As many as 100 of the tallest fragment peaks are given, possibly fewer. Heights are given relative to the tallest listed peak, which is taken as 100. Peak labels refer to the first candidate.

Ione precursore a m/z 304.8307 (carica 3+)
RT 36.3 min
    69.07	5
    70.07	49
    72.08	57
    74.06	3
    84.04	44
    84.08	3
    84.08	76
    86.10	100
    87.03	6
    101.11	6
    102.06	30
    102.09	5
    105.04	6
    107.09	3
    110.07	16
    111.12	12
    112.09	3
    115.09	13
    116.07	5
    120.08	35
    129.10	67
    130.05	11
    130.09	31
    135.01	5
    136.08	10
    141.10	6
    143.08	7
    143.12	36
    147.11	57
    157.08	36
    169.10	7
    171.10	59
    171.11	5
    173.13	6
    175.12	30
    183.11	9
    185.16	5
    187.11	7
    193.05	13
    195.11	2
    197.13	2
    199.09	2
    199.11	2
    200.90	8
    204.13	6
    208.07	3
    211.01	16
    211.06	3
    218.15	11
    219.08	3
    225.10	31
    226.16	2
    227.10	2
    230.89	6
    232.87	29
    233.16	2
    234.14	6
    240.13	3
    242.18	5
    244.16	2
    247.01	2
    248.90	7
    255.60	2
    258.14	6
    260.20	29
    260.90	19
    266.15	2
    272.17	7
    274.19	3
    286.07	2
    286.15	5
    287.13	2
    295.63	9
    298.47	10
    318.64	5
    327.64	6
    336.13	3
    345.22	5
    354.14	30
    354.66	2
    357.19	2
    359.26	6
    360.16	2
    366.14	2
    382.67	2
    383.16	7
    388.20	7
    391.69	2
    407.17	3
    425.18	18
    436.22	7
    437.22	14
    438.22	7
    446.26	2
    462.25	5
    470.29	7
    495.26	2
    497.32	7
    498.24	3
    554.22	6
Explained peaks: 72.08 is immonium V | 74.06 is y1++ | 84.04 is immonium E-H2O | 84.08 is immonium K-NH3 | 86.10 is immonium L/I | 101.11 is immonium K | 102.06 is immonium E | 110.07 is immonium H | 129.10 is y1-H2O | 130.09 is y1-NH3 | 147.11 is y1 | 225.10 is b2 | 242.18 is y2-H2O | 260.20 is y2 | 336.13 is b3-H2O | 354.14 is b3 | 359.26 is y3 | 407.17 is b4-H2O | 425.18 is b4 | 470.29 is y4-H2O | 554.22 is b5
Ranked matches:
  SHEAEVLK | 0.99
Mods: none
Formula: C39H65N11O14
Calculated monoisotopic mass: 911.4712 Da
Backbone bonds with an ion: 6 of 7
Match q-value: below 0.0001

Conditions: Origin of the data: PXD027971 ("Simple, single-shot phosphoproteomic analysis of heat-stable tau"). The study covers Macaca mulatta and Rattus norvegicus. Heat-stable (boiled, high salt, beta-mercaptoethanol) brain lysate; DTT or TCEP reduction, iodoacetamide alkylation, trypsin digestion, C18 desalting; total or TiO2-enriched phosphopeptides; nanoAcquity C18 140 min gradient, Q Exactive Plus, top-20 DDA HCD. Recorded for this sample: material: dorsolateral prefrontal cortex; time: 25.3 years of age; age group: aged; extract: heat-stable fraction, total lysate (unenriched). enzyme=trypsin.